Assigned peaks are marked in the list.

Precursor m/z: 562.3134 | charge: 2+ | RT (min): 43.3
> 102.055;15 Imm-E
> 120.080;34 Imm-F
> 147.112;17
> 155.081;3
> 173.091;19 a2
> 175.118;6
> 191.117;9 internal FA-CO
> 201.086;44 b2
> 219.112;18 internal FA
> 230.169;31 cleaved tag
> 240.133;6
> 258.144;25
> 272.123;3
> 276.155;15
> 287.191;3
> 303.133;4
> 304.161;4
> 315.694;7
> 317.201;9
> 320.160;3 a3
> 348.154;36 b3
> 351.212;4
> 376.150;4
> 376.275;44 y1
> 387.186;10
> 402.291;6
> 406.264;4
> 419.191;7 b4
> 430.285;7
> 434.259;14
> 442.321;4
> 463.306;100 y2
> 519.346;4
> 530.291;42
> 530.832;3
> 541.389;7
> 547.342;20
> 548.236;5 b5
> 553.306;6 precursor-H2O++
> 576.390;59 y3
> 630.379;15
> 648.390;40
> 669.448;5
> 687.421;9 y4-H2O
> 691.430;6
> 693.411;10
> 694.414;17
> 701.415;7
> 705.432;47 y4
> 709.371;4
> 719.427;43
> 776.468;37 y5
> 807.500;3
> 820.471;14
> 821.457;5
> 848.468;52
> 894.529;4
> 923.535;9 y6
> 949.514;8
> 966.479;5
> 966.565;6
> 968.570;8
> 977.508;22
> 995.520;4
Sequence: AEFAEISK(tmt) [very strong, 99%]
Chemical formula: C48[13C]4H83N10[15N]O16; Cleavages seen: 6 of 7; Precursor neutral mass: 1122.612 Da; Order taken from the database: A1-E2

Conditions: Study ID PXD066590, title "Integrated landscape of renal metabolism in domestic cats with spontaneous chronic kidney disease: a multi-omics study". Sampled organism(s): Felis catus. Sample conditions: material: kidney cortex. Protease: trypsin. What were the spectra measured on? Orbitrap Fusion Lumos.